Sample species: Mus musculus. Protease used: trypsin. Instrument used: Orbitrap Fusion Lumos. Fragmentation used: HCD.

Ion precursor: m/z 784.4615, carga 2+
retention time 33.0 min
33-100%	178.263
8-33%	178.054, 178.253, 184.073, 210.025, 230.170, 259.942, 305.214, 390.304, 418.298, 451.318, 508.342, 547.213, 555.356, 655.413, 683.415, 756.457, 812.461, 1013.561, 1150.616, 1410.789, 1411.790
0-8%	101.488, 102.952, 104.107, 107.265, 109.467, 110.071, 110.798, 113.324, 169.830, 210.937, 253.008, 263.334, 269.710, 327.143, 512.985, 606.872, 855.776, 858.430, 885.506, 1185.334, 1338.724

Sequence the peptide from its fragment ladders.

From precursor m/z 784.4615 and charge 2+, the neutral mass comes to 1566.908 Da.

y series, read from the C-terminus, beginning at water plus a proton (19.018):
y1 451.318: +432.300 = K(+304.21)
y2 508.342: +57.024 = G
y3 655.413: +147.071 = F
y4 756.457: +101.044 = T
y5 885.506: +129.049 = E
y6 1013.561: +128.055 = Q
y7 1150.616: +137.055 = H
MH+ exceeds the last y ion by 417.30, corresponding to L/I with the terminal +304.21

Reading the b ions from the N-terminus, with a proton (1.007) as the start:
b1 418.298: +417.291 = L/I with the terminal +304.21
b2 555.356: +137.058 = H
b3 683.415: +128.059 = Q
b4 812.461: +129.046 = E

The match is [TMTpro]-IHQETFGK[TMTpro] (calculated mass 1566.902 Da). Note that the steps do not separate L from I.

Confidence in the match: 0.99
Peak annotations: 110.071 immonium H | 305.214 intact tag | 390.304 a1 | 418.298 b1 | 451.318 y1 | 508.342 y2 | 555.356 b2 | 655.413 y3 | 683.415 b3 | 756.457 y4 | 812.461 b4 | 885.506 y5 | 1013.561 y6 | 1150.616 y7